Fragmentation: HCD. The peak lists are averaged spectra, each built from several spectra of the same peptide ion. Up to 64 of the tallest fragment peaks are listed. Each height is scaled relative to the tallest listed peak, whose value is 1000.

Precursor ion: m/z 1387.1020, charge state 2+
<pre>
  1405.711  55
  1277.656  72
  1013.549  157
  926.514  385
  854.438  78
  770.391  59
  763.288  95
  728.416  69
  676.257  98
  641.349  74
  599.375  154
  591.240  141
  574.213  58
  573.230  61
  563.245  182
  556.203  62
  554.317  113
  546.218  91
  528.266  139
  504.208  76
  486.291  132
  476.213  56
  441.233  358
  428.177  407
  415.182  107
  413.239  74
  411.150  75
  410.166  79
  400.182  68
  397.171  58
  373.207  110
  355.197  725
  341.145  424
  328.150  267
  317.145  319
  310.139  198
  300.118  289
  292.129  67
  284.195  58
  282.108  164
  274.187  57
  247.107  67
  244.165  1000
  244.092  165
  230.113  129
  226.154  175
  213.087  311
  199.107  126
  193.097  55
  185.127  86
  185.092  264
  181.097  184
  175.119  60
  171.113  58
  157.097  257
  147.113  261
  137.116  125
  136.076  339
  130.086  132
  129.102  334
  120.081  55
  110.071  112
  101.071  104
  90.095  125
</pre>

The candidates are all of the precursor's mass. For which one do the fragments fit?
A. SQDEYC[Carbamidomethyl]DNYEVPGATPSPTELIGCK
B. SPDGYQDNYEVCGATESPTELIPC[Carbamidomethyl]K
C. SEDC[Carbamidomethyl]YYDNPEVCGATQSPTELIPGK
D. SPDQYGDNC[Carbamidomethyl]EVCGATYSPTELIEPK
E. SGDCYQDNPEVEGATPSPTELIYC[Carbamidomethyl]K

The answer is D, SPDQYGDNC[Carbamidomethyl]EVCGATYSPTELIEPK.

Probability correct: 99%
Ions assigned:
| m/z | ion |
|---|---|
| 147.113 | y1 +K |
| 244.165 | y2 +P |
| 373.207 | y3 +E |
| 486.291 | y4 +I |
| 599.375 | y5 +L |
| 728.416 | y6 +E |
| 926.514 | y8 +PT |
| 1013.549 | y9 +S |
| 1277.656 | y11 +TY |
| 1405.711 | y13 +GA |
| 185.092 | b2 +SP |
| 300.118 | b3 +D |
| 428.177 | b4 +Q |
| 591.240 | b5 +Y |
| 763.288 | b7 +GD |
| 129.102 | y1-H2O |
| 130.086 | y1-NH3 |
| 226.154 | y2-H2O |
| 355.197 | y3-H2O |
| 282.108 | b3-H2O |
| 410.166 | b4-H2O |
| 411.150 | b4-NH3 |
| 573.230 | b5-H2O |
| 574.213 | b5-NH3 |
| 157.097 | a2 |
| 400.182 | a4 |
| 563.245 | a5 |
| 171.113 | int. PT-CO |
| 181.097 | int. PT-H2O |
| 199.107 | int. PT |
| 213.087 | int. PD |
| 230.113 | int. GAT |
| 244.092 | int. DQ |
| 292.129 | int. QY |
| 310.139 | int. PTE-H2O |
| 328.150 | int. PTE |
| 341.145 | int. PDQ |
| 415.182 | int. SPTE |
| 441.233 | int. PTEL |
| 504.208 | int. PDQY |
| 554.317 | int. PTELI |
| 676.257 | int. PDQYGD |
| 101.071 | Imm-Q |
| 136.076 | Imm-Y |